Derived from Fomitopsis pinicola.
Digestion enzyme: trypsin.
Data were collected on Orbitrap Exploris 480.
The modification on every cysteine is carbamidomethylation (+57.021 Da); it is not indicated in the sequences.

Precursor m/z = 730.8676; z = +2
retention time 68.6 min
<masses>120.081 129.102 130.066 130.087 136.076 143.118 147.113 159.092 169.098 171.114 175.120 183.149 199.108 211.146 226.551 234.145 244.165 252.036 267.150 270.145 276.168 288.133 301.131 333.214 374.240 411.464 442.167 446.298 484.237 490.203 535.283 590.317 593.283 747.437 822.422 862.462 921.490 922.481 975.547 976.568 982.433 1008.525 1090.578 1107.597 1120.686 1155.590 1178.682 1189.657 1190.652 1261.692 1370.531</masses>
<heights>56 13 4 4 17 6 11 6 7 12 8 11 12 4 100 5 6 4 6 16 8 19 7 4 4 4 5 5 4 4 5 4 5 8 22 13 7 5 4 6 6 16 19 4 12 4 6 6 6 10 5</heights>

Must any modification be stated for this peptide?
The answer is no.

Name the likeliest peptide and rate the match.
1. GTFFSVSSSDLVSK | 99%

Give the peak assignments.
120.081: imm. F, 129.102: y1-H2O, 130.087: y1-NH3, 147.113: y1, 234.145: y2, 288.133: b3-H2O, 333.214: y3, 446.298: y4, 822.422: y8, 921.490: y9, 1008.525: y10, 1155.590: y11

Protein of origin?
vesicle-fusing ATPase (DAEQUDRAFT_711283, A0A165PZ46, Daedalea quercina), residues 190 to 203 (shared; other genes: 1).

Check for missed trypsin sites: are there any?
Missed sites: 0.